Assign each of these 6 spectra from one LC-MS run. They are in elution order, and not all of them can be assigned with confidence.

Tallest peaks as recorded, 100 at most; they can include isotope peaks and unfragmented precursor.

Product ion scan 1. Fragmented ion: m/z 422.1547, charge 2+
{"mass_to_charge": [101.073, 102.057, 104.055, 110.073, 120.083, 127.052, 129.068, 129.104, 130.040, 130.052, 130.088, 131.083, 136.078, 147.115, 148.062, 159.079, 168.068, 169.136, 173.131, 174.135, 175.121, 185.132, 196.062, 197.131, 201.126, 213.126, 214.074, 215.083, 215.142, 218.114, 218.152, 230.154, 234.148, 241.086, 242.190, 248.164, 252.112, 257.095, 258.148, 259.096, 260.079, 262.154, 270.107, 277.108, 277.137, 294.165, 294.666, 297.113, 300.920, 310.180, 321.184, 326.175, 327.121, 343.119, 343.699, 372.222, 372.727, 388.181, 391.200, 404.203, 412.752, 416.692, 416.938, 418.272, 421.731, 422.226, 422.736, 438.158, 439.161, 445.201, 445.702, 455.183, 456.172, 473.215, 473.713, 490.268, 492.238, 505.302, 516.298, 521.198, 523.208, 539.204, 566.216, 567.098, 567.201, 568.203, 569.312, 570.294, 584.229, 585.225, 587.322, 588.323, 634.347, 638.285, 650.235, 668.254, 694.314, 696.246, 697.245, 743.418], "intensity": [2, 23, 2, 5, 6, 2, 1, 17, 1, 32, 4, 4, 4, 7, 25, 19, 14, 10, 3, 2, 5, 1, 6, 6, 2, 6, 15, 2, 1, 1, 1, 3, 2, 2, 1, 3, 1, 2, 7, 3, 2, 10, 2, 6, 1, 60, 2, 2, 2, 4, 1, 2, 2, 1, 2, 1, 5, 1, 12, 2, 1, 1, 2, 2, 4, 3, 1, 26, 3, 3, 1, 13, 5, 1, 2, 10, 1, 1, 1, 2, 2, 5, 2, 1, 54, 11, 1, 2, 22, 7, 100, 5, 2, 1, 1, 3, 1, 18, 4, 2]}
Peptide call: unassigned

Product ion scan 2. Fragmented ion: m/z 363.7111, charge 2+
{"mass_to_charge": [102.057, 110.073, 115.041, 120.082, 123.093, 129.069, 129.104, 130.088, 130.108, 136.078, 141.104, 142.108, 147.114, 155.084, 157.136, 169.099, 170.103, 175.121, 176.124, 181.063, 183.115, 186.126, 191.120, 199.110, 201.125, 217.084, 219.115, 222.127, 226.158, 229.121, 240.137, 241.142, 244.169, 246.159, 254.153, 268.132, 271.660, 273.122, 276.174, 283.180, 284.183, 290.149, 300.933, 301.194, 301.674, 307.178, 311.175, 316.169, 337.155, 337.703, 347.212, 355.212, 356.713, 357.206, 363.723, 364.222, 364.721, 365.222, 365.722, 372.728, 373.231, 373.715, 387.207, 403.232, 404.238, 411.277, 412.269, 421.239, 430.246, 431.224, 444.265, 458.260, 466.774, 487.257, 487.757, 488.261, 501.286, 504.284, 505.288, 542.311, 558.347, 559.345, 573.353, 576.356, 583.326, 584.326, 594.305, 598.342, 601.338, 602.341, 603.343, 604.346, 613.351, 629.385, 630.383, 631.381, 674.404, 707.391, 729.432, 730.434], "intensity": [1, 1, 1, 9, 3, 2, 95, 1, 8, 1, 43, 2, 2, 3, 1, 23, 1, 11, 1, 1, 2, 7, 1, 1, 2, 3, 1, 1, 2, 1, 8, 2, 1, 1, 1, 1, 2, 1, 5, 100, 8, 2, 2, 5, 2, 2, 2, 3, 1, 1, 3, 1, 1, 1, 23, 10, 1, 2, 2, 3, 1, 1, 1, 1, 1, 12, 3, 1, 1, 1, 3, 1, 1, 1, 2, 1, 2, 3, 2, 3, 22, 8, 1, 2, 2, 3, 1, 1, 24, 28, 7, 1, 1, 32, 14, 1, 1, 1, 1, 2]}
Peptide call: no confident match

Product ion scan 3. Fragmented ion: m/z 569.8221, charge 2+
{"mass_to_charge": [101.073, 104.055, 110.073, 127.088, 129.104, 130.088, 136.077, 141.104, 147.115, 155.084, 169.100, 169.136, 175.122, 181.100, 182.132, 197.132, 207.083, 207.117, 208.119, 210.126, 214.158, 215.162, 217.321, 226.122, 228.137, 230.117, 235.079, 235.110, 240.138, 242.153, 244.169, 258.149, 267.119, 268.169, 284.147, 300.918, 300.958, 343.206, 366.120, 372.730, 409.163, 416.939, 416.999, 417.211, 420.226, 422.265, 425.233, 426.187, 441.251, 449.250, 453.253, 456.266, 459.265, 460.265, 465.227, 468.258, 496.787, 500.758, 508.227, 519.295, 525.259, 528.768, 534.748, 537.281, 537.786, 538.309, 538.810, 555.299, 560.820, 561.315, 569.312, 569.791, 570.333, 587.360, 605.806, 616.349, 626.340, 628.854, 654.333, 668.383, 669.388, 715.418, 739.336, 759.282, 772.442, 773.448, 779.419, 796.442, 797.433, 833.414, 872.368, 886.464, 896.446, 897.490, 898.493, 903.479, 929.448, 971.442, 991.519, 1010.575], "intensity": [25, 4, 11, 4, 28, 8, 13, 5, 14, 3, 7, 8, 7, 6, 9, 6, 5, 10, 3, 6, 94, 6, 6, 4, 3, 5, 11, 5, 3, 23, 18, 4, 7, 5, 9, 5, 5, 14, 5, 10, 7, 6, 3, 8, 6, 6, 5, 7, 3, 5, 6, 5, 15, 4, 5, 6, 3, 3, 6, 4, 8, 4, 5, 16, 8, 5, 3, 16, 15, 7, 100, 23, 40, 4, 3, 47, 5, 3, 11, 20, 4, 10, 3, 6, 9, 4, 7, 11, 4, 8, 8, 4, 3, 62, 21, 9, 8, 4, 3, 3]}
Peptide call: no reliable match

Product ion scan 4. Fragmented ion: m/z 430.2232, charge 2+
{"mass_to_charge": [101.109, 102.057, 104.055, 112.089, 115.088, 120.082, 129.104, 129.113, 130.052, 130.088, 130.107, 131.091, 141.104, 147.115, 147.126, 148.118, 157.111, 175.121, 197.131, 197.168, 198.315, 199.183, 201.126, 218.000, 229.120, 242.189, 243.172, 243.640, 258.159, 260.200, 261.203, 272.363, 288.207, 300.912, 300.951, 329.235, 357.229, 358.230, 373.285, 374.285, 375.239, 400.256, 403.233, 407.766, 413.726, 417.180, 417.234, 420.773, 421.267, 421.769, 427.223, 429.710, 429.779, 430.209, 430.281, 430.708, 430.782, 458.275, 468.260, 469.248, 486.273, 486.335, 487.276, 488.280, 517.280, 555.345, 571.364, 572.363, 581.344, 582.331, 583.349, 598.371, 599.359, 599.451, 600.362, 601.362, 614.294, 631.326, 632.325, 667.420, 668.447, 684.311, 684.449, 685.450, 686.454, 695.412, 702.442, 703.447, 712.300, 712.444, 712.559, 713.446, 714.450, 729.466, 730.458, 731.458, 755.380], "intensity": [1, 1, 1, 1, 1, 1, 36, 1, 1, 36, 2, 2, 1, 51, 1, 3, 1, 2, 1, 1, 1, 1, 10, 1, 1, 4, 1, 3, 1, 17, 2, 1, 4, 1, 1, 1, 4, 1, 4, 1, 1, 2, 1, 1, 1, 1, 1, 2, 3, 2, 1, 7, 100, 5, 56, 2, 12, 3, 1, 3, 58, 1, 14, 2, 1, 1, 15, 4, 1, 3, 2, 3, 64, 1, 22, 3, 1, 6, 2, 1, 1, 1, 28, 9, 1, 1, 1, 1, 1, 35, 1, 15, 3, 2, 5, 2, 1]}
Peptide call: DINNDLR 70%; else something else 30%
Labelled peaks:
112.089,Imm-R-NH3
157.111,y1-H2O+
175.121,y1+
201.126,a2+
229.120,b2+
288.207,y2+
403.233,y3+
517.280,y4+
614.294,y5-NH3+
631.326,y5+
632.325,y5+ 13C

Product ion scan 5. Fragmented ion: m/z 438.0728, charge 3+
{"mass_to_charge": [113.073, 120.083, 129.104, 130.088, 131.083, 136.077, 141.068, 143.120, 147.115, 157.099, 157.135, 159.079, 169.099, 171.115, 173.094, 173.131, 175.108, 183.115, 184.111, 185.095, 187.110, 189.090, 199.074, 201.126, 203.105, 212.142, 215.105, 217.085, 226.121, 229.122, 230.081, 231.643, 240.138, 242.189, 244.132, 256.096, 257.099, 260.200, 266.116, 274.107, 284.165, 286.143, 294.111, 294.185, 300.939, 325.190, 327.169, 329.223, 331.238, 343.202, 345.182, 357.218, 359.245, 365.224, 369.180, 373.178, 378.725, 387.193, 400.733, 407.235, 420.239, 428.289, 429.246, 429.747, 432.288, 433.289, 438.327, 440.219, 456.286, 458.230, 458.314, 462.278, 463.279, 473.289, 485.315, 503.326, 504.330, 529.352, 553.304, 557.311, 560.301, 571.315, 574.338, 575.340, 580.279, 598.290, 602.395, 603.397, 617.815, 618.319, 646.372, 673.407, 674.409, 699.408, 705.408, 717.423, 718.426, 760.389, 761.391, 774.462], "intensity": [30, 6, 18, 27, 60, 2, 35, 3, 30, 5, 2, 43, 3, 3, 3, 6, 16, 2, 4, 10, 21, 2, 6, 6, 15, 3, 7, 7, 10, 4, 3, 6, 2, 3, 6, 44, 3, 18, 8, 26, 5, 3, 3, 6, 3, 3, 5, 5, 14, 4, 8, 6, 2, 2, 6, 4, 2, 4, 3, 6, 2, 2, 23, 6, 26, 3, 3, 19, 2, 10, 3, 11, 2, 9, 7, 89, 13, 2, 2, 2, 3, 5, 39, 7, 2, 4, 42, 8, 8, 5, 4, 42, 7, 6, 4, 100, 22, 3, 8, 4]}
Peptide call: unassigned

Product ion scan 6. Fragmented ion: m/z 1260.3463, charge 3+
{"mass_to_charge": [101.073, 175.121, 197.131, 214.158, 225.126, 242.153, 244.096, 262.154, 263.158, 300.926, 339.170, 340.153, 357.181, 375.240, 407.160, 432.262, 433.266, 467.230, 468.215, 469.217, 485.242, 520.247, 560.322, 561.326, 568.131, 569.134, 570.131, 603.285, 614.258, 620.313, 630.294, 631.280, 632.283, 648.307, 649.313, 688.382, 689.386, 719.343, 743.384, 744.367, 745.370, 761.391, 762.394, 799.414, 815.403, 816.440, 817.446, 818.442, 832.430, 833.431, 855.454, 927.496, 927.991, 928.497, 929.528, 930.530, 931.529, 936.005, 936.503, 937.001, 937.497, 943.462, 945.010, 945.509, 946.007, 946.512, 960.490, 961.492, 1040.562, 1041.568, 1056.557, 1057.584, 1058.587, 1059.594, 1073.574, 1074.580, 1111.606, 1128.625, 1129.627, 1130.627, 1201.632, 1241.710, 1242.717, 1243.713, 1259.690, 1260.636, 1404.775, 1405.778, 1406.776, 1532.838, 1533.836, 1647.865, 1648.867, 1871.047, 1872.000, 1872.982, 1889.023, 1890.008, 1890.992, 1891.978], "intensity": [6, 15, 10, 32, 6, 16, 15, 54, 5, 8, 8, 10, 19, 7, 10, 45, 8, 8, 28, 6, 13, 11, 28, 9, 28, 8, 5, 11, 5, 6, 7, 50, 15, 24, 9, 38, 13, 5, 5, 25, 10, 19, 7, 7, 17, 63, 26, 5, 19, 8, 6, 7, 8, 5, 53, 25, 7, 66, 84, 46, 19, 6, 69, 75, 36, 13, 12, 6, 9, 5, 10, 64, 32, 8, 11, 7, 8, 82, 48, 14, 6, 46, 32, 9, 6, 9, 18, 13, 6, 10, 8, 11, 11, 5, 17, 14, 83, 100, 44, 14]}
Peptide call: none found

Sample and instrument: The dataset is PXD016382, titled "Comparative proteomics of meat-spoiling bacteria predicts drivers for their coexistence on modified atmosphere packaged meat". Sample details: material: bacterial cells; medium: meat simulation medium; time: exponential growth phase. The peptides come from proteins digested with trypsin. MS2 spectra: HCD, acquired on Q Exactive HF-X.